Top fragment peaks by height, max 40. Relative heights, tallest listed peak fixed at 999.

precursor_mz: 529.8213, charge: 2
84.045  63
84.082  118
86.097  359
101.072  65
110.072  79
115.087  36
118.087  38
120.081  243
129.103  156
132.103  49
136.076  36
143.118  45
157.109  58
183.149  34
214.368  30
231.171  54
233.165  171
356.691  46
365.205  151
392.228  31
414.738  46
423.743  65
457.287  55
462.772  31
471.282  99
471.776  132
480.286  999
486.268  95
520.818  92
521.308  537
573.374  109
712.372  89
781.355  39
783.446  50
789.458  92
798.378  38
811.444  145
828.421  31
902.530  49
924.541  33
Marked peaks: 118.087 -> y1 +V, 231.171 -> y2 +L, 573.374 -> y5 +SRV, 902.530 -> y8 +LSE, 486.268 -> b4, 365.205 -> b6++ +SR, 414.738 -> b7++ +V, 471.282 -> b8++ +L, 712.372 -> b6-NH3, 356.691 -> b6-NH3++, 811.444 -> b7-NH3, 462.772 -> b8-NH3++, 520.818 -> prec-H2O++, 521.308 -> prec-NH3++, 84.045 -> imm. E-H2O, 86.097 -> imm. L/I
Match: RLSESRVLV
Match probability: 0.99
Elemental formula: C45H83N15O14
Theoretical neutral mass: 1057.6244 Da
Matched intensity: 43%
Source protein: tRNA wybutosine-synthesizing protein 4 (LCMT2, O60294)
Residues whose order the peaks leave open: L2-E4, S5-R6

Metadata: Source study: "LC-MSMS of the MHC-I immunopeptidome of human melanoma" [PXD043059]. The biological source of the sample is Homo sapiens. Experimental condition: extract: MHC class I immunoprecipitated peptides. Protease digestion: not performed. Instrument for these spectra: orbitrap.